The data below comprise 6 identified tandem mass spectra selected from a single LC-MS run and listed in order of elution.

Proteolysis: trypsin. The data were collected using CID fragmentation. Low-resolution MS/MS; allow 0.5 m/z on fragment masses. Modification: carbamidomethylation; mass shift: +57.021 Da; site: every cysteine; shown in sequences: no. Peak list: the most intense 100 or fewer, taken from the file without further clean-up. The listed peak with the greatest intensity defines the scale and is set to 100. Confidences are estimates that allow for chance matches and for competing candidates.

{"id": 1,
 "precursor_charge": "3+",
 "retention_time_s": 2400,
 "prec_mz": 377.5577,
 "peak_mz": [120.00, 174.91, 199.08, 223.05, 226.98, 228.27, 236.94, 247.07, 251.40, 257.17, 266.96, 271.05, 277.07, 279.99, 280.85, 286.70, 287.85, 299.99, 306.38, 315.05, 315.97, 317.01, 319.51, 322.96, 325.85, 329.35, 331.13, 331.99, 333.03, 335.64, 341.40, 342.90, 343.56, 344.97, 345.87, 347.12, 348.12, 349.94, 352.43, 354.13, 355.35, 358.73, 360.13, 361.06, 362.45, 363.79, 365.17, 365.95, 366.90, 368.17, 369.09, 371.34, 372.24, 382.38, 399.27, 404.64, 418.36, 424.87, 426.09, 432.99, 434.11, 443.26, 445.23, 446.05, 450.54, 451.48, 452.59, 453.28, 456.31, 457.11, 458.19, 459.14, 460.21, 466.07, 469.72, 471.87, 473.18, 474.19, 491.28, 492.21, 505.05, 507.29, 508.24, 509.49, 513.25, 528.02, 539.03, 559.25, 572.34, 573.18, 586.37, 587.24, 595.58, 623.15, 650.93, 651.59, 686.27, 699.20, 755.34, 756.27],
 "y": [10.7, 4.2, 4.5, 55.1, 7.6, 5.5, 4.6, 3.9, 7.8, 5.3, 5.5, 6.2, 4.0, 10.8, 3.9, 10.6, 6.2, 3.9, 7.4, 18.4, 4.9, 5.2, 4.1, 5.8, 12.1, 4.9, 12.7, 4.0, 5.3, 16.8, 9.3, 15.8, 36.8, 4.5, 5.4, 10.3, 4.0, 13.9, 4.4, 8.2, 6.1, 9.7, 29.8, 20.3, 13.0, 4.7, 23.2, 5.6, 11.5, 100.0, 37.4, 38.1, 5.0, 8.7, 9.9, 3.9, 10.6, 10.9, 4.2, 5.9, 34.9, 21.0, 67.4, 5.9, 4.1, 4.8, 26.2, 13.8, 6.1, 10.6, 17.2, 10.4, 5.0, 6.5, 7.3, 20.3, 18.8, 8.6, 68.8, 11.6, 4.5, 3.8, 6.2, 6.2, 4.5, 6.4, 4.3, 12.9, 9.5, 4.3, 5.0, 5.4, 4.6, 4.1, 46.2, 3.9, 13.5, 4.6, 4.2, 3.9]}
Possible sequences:
- IIFVVGGPGSGK [99%]
Modifications: none | Elemental formula: C53H87N13O14 | Measured neutral mass: 1129.651 Da
Identified fragments: imm F at 120.00 | y5^2 at 223.05 | y7^2 at 279.99 | b6^2 at 315.05 | y4-NH3 at 331.13 | b7^2 at 343.56 | y5 at 445.23 | y5 isotope at 446.05 | y10^2 at 452.59 | b4 at 473.18 | y7 at 559.25 | b5 at 572.34 | b5 isotope at 573.18 | b7 at 686.27

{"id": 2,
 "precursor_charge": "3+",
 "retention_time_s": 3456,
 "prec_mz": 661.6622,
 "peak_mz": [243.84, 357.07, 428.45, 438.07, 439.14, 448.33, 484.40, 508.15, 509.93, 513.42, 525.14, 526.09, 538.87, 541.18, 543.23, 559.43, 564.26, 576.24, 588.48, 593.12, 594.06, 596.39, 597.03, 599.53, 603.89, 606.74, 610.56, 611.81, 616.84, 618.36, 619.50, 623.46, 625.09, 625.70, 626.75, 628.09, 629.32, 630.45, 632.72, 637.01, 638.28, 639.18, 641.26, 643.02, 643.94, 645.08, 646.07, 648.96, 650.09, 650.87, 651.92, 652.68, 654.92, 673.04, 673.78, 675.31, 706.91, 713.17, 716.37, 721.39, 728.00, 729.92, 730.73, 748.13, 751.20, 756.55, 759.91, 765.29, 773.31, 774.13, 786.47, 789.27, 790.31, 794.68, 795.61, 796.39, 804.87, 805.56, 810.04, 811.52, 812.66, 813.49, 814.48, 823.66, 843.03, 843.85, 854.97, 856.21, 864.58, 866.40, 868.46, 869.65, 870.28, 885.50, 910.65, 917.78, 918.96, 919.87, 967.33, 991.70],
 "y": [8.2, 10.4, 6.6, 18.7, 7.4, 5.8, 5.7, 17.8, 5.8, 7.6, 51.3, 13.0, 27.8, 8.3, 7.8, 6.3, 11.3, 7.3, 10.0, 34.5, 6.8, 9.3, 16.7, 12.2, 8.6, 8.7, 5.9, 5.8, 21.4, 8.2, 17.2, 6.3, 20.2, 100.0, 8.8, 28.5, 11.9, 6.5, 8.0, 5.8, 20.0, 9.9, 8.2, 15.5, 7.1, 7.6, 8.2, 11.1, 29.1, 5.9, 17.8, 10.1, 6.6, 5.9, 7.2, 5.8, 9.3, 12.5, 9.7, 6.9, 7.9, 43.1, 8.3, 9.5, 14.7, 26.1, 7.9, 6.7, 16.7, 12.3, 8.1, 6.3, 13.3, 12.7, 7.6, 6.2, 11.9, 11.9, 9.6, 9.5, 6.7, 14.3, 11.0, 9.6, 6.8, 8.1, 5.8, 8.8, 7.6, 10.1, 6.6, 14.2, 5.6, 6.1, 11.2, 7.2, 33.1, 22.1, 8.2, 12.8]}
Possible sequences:
- KVEALDEACTDLLSYQK [99%]
Modifications: only the fixed ones | Elemental formula: C85H139N21O31S | Measured neutral mass: 1981.965 Da
Identified fragments: b3 at 357.07 | y3 at 438.07 | y3 isotope at 439.14 | y4 at 525.14 | y4 isotope at 526.09 | b5 at 541.18 | y9^2 at 564.26 | b11^2 at 616.84 | y5 at 638.28 | y5 isotope at 639.18 | b13^2 at 729.92 | y6 at 751.20 | b14^2 at 773.31 | b15^2 at 854.97 | b8 at 856.21 | y7 at 866.40 | b16^2 at 918.96 | y8 at 967.33

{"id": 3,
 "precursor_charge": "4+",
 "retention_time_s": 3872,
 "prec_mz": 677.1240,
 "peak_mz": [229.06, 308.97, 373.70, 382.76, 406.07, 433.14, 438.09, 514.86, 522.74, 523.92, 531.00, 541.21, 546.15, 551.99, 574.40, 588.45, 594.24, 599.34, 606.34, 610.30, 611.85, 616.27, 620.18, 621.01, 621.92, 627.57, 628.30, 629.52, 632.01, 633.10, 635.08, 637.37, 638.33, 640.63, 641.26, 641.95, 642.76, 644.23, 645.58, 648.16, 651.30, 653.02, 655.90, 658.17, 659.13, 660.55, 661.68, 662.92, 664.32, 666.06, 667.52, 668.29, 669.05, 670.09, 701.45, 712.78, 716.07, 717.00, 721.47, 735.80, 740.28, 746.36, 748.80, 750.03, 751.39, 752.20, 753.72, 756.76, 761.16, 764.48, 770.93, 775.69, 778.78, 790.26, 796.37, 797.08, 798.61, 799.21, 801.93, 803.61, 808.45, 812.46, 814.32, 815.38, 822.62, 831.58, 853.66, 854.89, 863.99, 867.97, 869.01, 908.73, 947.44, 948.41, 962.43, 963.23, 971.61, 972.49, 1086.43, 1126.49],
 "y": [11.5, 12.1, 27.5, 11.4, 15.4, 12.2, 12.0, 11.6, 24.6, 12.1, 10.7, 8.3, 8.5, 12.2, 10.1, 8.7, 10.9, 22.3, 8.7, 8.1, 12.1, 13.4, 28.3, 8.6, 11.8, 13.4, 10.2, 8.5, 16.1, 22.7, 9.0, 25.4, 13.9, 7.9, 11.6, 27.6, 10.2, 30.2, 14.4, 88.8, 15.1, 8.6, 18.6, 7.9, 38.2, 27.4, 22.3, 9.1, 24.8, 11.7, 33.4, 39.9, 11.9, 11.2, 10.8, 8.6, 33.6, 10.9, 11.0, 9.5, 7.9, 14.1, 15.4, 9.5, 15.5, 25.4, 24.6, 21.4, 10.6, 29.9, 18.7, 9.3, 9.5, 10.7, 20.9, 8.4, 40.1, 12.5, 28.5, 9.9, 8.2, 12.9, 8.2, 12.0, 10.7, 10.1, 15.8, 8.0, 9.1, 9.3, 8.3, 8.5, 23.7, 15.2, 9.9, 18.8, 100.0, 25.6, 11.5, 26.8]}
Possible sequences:
- KLPVPASAPLETASFDLPIEQKEPK [99%]
Modifications: none | Elemental formula: C124H201N29O38 | Measured neutral mass: 2704.467 Da
Identified fragments: b6 at 606.34 | y17^3 at 648.16 | y12^2 at 716.07 | y6-H2O at 740.28 | b8 at 764.48 | y14^2 at 801.93 | y17^2 at 971.61

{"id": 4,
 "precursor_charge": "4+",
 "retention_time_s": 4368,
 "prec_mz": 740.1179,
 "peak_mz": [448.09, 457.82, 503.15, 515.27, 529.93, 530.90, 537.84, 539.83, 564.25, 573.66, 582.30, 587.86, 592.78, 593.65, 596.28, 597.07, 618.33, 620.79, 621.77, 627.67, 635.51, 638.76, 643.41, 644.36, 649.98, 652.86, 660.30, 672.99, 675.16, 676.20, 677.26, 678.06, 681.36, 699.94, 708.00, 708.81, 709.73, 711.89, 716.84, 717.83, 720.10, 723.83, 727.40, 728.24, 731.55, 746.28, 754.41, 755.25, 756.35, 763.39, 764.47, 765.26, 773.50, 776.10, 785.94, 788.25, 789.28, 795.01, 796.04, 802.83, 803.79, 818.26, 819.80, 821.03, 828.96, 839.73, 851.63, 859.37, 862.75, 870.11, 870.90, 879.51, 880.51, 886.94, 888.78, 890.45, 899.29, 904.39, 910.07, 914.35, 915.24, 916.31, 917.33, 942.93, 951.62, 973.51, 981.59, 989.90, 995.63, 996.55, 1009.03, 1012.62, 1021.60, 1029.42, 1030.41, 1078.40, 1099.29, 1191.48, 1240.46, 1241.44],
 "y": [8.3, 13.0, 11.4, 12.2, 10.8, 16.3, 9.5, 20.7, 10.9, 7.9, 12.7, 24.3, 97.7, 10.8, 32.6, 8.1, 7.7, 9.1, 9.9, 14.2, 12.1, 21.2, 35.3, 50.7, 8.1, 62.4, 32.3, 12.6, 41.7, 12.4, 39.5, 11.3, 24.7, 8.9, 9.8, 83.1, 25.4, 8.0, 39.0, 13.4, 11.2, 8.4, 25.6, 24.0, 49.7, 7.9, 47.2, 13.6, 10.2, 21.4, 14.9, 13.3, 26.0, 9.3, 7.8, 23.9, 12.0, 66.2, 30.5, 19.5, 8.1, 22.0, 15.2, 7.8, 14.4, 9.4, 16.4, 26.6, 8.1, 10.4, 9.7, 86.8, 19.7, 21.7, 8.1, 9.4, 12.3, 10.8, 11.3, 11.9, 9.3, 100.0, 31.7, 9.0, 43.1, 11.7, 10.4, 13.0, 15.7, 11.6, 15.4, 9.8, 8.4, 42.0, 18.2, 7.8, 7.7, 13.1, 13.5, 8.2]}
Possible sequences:
- IVEYLQSYDEITAM(ox)TGDGVNDAPALKK [99%]
Modifications: oxidation on M14 | Elemental formula: C129H205N31O46S | Measured neutral mass: 2956.442 Da
Identified fragments: y17^3 at 573.66 | y12^2 at 592.78 | b5 at 618.33 | y13^2 at 643.41 | y14^2 at 716.84 | b6 at 746.28 | b13-H2O^2 at 754.41 | b13^2 at 763.39 | y16^2 at 802.83 | y17^2 at 859.37 | b16^2 at 916.31 | b17^2 at 973.51 | y19^2 at 981.59 | y10 at 1012.62 | b10 at 1240.46 | b10 isotope at 1241.44

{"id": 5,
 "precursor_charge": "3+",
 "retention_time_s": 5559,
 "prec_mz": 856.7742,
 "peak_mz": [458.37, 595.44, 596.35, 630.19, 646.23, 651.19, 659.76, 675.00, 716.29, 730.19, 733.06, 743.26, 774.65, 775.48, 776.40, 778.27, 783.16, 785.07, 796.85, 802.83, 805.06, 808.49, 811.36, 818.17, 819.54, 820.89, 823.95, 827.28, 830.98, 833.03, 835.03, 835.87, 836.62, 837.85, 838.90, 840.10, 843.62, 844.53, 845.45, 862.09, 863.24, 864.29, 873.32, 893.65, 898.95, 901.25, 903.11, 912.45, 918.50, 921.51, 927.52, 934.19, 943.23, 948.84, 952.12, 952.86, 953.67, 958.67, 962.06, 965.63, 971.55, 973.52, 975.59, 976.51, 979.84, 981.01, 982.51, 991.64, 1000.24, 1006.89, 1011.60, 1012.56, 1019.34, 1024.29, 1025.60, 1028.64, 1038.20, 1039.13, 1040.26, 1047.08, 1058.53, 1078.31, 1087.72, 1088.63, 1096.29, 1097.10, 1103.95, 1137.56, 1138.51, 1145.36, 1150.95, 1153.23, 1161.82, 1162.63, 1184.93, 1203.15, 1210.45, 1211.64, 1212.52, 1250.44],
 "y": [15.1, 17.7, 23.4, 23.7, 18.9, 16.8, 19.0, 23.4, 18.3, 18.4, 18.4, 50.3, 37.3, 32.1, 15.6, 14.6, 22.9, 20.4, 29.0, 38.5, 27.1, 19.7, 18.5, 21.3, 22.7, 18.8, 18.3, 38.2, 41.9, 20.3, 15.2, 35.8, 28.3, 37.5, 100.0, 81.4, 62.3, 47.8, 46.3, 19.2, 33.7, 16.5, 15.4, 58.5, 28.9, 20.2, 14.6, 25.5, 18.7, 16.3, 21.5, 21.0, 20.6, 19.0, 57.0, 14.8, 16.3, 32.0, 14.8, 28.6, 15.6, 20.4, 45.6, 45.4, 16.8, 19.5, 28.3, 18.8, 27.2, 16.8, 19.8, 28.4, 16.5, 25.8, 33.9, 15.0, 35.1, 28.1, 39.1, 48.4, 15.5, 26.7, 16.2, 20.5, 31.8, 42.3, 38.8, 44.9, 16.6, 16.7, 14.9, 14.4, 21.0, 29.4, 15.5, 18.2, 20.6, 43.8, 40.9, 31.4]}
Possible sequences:
- SLYEEEICLLQSQISETSVIVK [99%]
Modifications: only the fixed ones | Elemental formula: C112H186N26O40S | Measured neutral mass: 2567.301 Da
Identified fragments: y4 at 458.37 | b16^2 at 962.06 | y9 at 975.59 | b17^2 at 1012.56 | b9 at 1137.56 | b9 isotope at 1138.51 | y20^2 at 1184.93 | b21^2 at 1211.64 | b10 at 1250.44

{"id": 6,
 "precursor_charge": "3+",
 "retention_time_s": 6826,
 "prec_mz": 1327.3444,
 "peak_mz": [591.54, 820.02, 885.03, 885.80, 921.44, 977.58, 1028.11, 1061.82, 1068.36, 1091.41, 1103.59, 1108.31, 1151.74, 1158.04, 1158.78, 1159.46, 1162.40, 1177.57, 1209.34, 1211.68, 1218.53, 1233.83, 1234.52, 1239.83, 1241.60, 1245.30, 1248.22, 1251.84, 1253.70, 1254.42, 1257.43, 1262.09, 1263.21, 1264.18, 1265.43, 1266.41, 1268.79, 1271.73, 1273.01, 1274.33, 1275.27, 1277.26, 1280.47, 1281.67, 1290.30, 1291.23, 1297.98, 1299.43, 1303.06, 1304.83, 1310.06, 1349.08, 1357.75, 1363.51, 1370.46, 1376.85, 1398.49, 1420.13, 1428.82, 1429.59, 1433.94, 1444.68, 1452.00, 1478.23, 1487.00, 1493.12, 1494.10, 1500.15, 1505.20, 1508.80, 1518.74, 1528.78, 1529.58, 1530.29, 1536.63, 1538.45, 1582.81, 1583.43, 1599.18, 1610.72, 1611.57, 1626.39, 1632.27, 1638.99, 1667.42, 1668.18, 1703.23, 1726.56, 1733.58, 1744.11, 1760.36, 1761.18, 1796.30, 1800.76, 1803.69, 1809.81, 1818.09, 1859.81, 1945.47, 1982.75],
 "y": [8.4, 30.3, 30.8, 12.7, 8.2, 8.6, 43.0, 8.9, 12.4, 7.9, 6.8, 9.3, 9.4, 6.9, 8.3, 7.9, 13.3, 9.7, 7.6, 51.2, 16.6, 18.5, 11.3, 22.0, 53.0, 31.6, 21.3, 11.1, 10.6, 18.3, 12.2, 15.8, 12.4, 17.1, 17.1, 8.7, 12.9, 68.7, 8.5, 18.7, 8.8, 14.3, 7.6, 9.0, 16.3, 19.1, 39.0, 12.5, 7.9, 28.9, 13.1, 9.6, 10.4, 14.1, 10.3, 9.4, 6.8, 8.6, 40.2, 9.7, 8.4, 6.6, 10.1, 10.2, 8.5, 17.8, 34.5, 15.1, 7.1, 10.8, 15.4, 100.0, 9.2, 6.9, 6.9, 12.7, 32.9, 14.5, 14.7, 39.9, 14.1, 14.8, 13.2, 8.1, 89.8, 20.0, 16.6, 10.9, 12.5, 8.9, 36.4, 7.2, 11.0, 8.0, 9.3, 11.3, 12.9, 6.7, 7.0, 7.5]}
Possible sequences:
- VFQSNANYAENFIQSIVSTVEPALRQEATLVVGGDGR [90%]
Modifications: none | Elemental formula: C174H275N49O58 | Measured neutral mass: 3979.011 Da
Identified fragments: y16^2 at 820.02 | y20^2 at 1028.11 | y23^2 at 1177.57 | y24^2 at 1241.60 | y35^3 at 1245.30 | y25^2 at 1297.98 | b24-H2O^2 at 1303.06 | y13 at 1357.75 | y27^2 at 1428.82 | b27^2 at 1518.74 | y29^2 at 1528.78 | y30^2 at 1610.72 | y16 at 1638.99 | y31^2 at 1667.42 | y32^2 at 1703.23 | b32^2 or y33^2 at 1760.36 | y34^2 at 1803.69 | b16-NH3 at 1809.81